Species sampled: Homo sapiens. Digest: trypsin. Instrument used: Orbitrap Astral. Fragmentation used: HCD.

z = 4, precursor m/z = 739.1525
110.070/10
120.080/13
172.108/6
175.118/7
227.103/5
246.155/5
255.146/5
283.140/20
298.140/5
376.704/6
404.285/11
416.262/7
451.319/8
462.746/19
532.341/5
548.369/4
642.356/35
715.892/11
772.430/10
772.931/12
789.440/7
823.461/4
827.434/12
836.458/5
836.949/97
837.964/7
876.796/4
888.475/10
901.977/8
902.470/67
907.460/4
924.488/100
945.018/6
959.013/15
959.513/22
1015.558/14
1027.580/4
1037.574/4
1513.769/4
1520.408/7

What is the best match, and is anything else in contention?
[TMTpro]-VQQELSRPGMLEMLLPGQPEAVAR
Probability correct: 0.99

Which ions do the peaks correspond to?
924.488 -> y9, 836.949 -> b12++, 902.470 -> b13++, 642.356 -> y6, 959.513 -> b14++ isotope, 283.140 -> internal-PGQ, 462.746 -> y9++, 959.013 -> b14++, 1015.558 -> b15++, 772.931 -> b11++ isotope, 827.434 -> y8, 404.285 -> b1, 715.892 -> b10++, 772.430 -> b11++, 416.262 -> y4, 175.118 -> y1, 789.440 -> b4, 376.704 -> y7-H2O++, 227.103 -> internal-PE, 532.341 -> b2, 246.155 -> y2, 298.140 -> internal-PEA, 1037.574 -> y10, 907.460 -> y9-NH3

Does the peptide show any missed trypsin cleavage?
None were missed.

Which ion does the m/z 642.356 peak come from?
m/z: 642.356 | Ion: y6 | Description: the last 6 residues (PEAVAR), charge 1+

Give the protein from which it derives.
Glutathione synthetase (GSS, P48637), residues 307 to 330.